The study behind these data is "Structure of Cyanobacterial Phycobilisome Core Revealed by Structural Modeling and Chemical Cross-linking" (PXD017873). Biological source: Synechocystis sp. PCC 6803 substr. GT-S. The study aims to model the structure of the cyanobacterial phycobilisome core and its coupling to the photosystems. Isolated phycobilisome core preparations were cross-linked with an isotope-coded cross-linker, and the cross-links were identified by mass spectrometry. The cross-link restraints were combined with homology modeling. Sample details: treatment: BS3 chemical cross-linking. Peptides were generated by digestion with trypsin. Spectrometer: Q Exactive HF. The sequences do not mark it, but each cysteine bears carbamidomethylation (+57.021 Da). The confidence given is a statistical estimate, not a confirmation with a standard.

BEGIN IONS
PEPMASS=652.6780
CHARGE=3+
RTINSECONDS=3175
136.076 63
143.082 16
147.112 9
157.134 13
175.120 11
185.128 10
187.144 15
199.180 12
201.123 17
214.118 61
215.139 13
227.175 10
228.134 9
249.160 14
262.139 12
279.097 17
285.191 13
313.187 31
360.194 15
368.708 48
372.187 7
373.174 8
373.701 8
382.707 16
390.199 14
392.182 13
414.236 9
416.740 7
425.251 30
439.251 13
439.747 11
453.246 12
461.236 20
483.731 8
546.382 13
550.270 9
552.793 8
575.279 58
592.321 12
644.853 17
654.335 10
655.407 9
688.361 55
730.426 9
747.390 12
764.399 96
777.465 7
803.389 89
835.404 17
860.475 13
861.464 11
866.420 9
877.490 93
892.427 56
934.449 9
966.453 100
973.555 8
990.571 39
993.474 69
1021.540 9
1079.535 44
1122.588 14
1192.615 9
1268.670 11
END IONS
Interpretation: LTANHNILLYDINAQDK
Match confidence: very high, 99%
Molecular formula: C86H138N24O28; Mass error: +0.5 ppm; Explained intensity: 58%; From protein: Sulfite reductase [ferredoxin] (sir, P72854); Position in protein: 406-422; Taxon: Synechocystis sp.; Order not shown by the fragments: L1-T2, A3-I7
Peak identities: y1 (147.112), y2 (262.139), y3 (390.199), y4 (461.236), y5 (575.279), y6 (688.361), y7 (803.389), y8 (966.453), y8 2+ (483.731), y9 (1079.535), y10 (1192.615), b2 (215.139), b7 (764.399), b7 2+ (382.707), b8 (877.490), b8 2+ (439.251), b9 (990.571), b11 (1268.670), y3-H2O (372.187), y3-NH3 (373.174), b7-H2O 2+ (373.701), b9-NH3 (973.555), a2 (187.144), internal-IL-CO (199.180), internal-IL (227.175), internal-NI (228.134), internal-YD (279.097), internal-LYD (392.182), imm Y (136.076)